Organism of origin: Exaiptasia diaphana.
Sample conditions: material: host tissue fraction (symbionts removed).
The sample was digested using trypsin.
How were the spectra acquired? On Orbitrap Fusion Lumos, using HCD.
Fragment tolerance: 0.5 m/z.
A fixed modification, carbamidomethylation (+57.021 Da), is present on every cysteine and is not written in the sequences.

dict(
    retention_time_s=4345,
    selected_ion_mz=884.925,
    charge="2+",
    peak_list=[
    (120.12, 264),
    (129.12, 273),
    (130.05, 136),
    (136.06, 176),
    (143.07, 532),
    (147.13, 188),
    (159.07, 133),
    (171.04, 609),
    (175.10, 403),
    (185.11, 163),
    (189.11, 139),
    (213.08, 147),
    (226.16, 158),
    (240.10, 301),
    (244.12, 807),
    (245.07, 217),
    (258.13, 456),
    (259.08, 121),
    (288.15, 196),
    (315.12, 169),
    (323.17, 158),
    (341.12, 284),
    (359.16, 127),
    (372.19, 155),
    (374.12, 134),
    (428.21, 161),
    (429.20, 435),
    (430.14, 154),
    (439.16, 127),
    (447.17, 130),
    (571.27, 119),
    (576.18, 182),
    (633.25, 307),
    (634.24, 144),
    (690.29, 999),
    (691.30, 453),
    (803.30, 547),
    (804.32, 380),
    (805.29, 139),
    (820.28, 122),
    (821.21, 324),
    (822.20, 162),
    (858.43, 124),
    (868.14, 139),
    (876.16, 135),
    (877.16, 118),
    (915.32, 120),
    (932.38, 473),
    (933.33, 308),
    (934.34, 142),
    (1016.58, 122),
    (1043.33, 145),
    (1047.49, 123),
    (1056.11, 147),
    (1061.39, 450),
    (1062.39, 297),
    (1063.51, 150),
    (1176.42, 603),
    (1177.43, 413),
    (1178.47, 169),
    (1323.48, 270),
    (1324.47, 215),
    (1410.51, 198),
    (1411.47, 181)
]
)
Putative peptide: GLSTSFDEELGGFGGAPK, 0.99
Elemental formula: C78H117N19O28 | Matched intensity: 69% | Backbone bonds with an ion: 16 of 17 | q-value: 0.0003 | Protein: Spermatogenesis-associated protein 20-like TRX domain-containing protein (A0A913YRN8) | Location: 248-265 | Taxon: Exaiptasia diaphana | Neutral mass: 1767.835 Da
Interpreted peaks: 120.12 is imm F | 129.12 is y1-H2O | 143.07 is a2 | 147.13 is y1 | 171.04 is b2 | 226.16 is y2-H2O | 240.10 is b3-H2O | 244.12 is y2 | 258.13 is b3 | 315.12 is y3 | 341.12 is b4-H2O | 359.16 is b4 | 372.19 is y4 | 428.21 is b5-H2O | 429.20 is y5 | 430.14 is y5 isotope | 576.18 is y6 | 633.25 is y7 | 634.24 is y7 isotope | 690.29 is y8 | 691.30 is y8 isotope | 803.30 is y9 | 820.28 is b8-NH3 | 876.16 is p-H2O 2+ | 932.38 is y10 | 933.33 is y10 isotope | 1061.39 is y11 | 1062.39 is y11 isotope | 1176.42 is y12 | 1177.43 is y12 isotope | 1323.48 is y13 | 1324.47 is y13 isotope | 1410.51 is y14 | 1411.47 is y14 isotope